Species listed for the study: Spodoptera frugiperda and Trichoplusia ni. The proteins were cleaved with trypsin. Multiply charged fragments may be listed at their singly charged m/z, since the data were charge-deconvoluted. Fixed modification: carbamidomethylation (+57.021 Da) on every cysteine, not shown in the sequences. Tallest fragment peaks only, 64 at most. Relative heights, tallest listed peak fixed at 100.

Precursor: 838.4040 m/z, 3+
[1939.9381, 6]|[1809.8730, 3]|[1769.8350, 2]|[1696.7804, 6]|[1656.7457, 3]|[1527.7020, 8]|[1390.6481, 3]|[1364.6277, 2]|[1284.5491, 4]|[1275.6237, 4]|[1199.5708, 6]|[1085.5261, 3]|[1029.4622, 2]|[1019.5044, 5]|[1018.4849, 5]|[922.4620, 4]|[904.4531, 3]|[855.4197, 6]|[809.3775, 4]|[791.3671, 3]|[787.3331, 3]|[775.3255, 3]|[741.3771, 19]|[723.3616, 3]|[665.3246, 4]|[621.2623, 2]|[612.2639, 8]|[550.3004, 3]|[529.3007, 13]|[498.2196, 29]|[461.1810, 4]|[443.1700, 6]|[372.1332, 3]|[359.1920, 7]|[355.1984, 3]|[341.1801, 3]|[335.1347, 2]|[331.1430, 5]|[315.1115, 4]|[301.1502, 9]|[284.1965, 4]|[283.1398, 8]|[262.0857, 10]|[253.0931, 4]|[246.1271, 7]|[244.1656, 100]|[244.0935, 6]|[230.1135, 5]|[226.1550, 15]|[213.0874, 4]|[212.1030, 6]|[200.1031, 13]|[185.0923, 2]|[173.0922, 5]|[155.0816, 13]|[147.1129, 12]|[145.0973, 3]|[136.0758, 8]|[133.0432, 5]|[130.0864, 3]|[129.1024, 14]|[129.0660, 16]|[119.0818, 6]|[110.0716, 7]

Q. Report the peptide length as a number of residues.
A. Residue count: 24.

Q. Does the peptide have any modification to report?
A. No modifications to list.

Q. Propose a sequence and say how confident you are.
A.
1. AGATCIGIIEHDGSIYNPDGIDPK [confident, 99%]

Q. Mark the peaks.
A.
mz,ion
147.1129,y1 +K
244.1656,y2 +P
359.1920,y3 +D
529.3007,y5 +GI
741.3771,y7 +PD
855.4197,y8 +N
1018.4849,y9 +Y
1275.6237,y12 +GSI
1390.6481,y13 +D
1527.7020,y14 +H
1656.7457,y15 +E
1769.8350,y16 +I
1939.9381,y18 +GI
129.0660,b2 +AG
200.1031,b3 +A
301.1502,b4 +T
461.1810,b5 +C
129.1024,y1-H2O
130.0864,y1-NH3
226.1550,y2-H2O
341.1801,y3-H2O
723.3616,y7-H2O
283.1398,b4-H2O
443.1700,b5-H2O
1364.6277,b14-H2O
145.0973,int. AT-CO
155.0816,int. AT-H2O
173.0922,int. AT
185.0923,int. PD-CO
212.1030,int. NP
213.0874,int. PD
230.1135,int. GAT
253.0931,int. HD
262.0857,int. TC
284.1965,int. IGI
331.1430,int. CIG
498.2196,int. PDGID
110.0716,imm. H
133.0432,imm. C(cam)
136.0758,imm. Y

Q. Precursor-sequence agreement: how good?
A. Calculated m/z: 838.4041; error: -0.1 ppm.

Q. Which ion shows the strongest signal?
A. m/z 244.1656: y2, the last 2 residues (PK), charge 1+.

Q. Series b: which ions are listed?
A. b2, b3, b4 and b5.